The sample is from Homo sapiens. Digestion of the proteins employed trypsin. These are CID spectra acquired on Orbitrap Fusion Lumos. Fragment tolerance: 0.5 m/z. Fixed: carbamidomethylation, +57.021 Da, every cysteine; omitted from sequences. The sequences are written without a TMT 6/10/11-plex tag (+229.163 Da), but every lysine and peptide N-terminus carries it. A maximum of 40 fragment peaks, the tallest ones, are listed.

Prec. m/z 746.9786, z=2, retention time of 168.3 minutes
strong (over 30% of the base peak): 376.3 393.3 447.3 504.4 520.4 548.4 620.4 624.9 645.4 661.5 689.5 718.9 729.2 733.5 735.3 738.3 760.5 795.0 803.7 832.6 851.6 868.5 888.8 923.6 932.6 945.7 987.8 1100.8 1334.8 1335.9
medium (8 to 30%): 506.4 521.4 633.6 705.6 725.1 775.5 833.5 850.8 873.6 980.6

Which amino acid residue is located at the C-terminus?
K, that is, lysine.

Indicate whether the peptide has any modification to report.
No, none to report.

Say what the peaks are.
376.3 is y1 | 447.3 is y2 | 548.4 is y3 | 661.5 is y4 | 760.5 is y5 | 873.6 is y6 | 987.8 is y7 | 1100.8 is y8 | 393.3 is b1 | 506.4 is b2 | 620.4 is b3 | 733.5 is b4 | 832.6 is b5 | 945.7 is b6 | 705.6 is a4 | 738.3 is precursor-H2O^2+ | 833.5 is b5 isotope

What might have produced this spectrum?
YLNIVLTAK [confident, 99%]

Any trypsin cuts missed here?
None.